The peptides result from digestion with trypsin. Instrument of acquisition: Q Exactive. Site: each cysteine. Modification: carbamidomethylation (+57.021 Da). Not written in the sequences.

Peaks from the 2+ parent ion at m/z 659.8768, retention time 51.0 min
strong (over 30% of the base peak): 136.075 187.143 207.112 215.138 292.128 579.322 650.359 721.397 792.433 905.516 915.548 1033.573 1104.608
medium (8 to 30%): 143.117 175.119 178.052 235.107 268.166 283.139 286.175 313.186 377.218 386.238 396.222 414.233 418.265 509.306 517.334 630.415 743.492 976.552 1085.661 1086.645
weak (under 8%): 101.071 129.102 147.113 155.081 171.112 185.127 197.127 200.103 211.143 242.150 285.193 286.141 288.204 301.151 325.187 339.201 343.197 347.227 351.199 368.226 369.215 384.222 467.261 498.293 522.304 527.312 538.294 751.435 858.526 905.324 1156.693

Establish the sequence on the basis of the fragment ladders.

A precursor at m/z 659.8768 with charge 2+ means a neutral mass of 1317.739 Da.

y-ion series, C-terminus onward, starting at 19.018 (water plus a proton):
y1 175.119: +156.101 = R
y2 288.204: +113.085 = L/I
y4 522.304: +234.100 = possibly A + Y, or F + S, or H + P
y5 579.322: +57.018 = G
y6 650.359: +71.037 = A
y7 721.397: +71.038 = A
y8 792.433: +71.036 = A
y9 905.516: +113.083 = L/I
y10 976.552: +71.036 = A
y11 1033.573: +57.021 = G
y12 1104.608: +71.035 = A
From the last y ion to the whole peptide (MH+): 214.14 = possibly L/I + T

The b-ion series, read from the N-terminus, with a start of 1.007 (one proton):
b2 215.138: +214.131 = possibly L/I + T
b3 286.175: +71.037 = A
b4 343.197: +57.022 = G
b5 414.233: +71.036 = A
b6 527.312: +113.079 = L/I

Partial sequence: [214.131 Da]AGALAAAG[234.100 Da]LR. Each L may be isoleucine.

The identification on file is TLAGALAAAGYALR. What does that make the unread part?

Gap 214.131 -> TL (214.132)
Gap 234.100 -> YA (234.100)
Whole peptide: calculated 1317.740 Da, measured 1317.739.

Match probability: 99%
Ions assigned: 136.08 is imm(Y), 175.12 is y1, 185.13 is int LA, 187.14 is a2, 197.13 is b2-H2O, 200.10 is int AGA, 207.11 is int YA-CO, 215.14 is b2, 235.11 is int YA, 242.15 is int LAG, 268.17 is b3-H2O, 286.18 is b3, 288.20 is y2, 292.13 is int AGY, 313.19 is int LAGA, 325.19 is b4-H2O, 343.20 is b4, 386.24 is a5, 396.22 is b5-H2O, 414.23 is b5, 509.31 is b6-H2O, 522.30 is y4, 527.31 is b6, 579.32 is y5, 650.36 is y6, 721.40 is y7, 792.43 is y8, 905.52 is y9, 976.55 is y10, 1033.57 is y11, 1104.61 is y12